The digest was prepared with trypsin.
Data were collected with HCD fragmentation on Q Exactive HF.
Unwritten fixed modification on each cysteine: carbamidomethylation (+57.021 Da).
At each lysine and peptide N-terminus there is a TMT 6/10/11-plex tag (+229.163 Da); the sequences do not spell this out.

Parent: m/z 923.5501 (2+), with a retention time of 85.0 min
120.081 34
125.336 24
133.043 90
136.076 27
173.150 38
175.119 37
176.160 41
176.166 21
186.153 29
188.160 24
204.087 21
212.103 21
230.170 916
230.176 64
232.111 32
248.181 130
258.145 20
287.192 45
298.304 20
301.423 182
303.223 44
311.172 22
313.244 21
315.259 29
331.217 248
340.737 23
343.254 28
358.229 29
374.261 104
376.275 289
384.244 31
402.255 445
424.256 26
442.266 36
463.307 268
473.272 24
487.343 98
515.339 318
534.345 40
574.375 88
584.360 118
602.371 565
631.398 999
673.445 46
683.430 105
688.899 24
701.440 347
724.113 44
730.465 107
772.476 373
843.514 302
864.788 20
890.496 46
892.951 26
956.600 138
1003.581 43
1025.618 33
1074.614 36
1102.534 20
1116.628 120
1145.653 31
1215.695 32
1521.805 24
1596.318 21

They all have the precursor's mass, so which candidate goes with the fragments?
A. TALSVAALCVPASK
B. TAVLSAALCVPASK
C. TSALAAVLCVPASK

Answer: A
Compare the matched b and y ions: 19 for A, 17 for B and 13 for C.

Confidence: 99%
Interpreted peaks: y4 631.40 | intact tag 230.17 | b4 602.37 | b2 402.26 | b6 772.48 | b5 701.44 | b3 515.34 | b7 843.51 | y1 376.28 | y2 463.31 | b1 331.22 | b8 956.60 | b9 1116.63 | b4-H2O 584.36 | y5 730.47 | b5-H2O 683.43 | a2 374.26 | a3 487.34 | Imm-C(cam) 133.04 | a4 574.38 | y6 890.50 | a5 673.45 | a1 303.22 | y7 1003.58 | y3 534.35 | y8 1074.61 | b10 1215.70 | y9 1145.65 | b2-H2O 384.24 | int SVA 258.15